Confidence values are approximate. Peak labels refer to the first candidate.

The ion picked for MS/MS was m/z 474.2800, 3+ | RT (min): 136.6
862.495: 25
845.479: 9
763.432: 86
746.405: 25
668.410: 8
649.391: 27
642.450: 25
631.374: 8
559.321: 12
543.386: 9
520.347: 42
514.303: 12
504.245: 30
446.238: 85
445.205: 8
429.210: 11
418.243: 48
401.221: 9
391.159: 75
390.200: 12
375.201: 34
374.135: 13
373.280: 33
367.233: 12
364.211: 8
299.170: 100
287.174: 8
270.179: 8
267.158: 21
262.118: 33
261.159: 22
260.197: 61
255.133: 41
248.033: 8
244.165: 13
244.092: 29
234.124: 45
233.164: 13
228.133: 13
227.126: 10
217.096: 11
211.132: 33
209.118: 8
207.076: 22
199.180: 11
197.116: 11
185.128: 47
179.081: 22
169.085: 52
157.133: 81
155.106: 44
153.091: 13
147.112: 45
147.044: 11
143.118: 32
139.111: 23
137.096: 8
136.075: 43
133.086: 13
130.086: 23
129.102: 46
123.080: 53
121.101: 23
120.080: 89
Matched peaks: {"y1": 147.112, "y2": 260.197, "y3": 373.280, "y4": 520.347, "y5": 649.391, "y6": 763.432, "y7": 862.495, "b2": 185.128, "b3": 299.170, "b4": 446.238, "b5": 559.321, "y1-H2O": 129.102, "y1-NH3": 130.086, "y5-H2O": 631.374, "y6-NH3": 746.405, "y7-NH3": 845.479, "b4-NH3": 429.210, "a2": 157.133, "a4": 418.243, "LN internal": 228.133, "FL-CO internal": 233.164, "NF-CO internal": 234.124, "NE internal": 244.092, "FL internal": 261.159, "NF internal": 262.118, "LNF internal": 375.201, "EFL internal": 390.200, "NEF internal": 391.159, "NEFL internal": 504.245, "immonium F": 120.080}
Top candidate: ALNFLVNEFLLK, 0.90
Chemical formula: C69H109N15O17 | Mass error: +3.9 ppm | Matched intensity: 65% | Bonds covered: 10 of 11

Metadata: Sample from Homo sapiens. Sample conditions: run type: fraction series; strain: HEK293; material: cells; dose: 1 mg peptide; fraction: 04. The proteins underwent trypsin digestion. Fragmentation mode: HCD.